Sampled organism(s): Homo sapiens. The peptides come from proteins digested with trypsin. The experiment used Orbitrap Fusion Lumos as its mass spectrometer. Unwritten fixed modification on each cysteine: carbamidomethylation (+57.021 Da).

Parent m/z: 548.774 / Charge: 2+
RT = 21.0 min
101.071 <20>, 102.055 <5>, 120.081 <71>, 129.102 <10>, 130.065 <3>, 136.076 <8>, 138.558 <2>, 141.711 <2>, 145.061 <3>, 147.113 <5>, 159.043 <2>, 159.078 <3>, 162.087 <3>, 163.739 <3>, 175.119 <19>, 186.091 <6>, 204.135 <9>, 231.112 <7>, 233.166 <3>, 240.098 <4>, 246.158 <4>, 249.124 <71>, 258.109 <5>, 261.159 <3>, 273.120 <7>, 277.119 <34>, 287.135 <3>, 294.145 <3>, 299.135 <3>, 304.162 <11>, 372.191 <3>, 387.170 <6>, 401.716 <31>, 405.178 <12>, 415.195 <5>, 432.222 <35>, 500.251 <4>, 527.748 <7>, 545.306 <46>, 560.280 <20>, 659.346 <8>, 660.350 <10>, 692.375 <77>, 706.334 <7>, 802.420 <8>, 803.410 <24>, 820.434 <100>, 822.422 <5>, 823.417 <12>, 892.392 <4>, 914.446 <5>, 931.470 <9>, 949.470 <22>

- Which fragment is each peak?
    175.119 y1
  304.162 y2
  432.222 y3
  545.306 y4
  692.375 y5
  820.434 y6
  949.470 y7
  277.119 b2
  405.178 b3
  287.135 y2-17
  415.195 y3-17
  802.420 y6-18
  803.410 y6-17
  401.716 y6-18^2+
  931.470 y7-18
  387.170 b3-18
  249.124 a2
  233.166 internal FL-28
  240.098 internal EQ-18
  258.109 internal EQ
  261.159 internal FL
  101.071 imm Q
  102.055 imm E
  120.081 imm F

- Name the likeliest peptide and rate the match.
    FEQFLQER, 99%

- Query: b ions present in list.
  b2 and b3.

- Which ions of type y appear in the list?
  y1, y2, y3, y4, y5, y6 and y7.

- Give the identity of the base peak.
  m/z 820.434 corresponds to y6, i.e. the last 6 residues (QFLQER), charge 1+.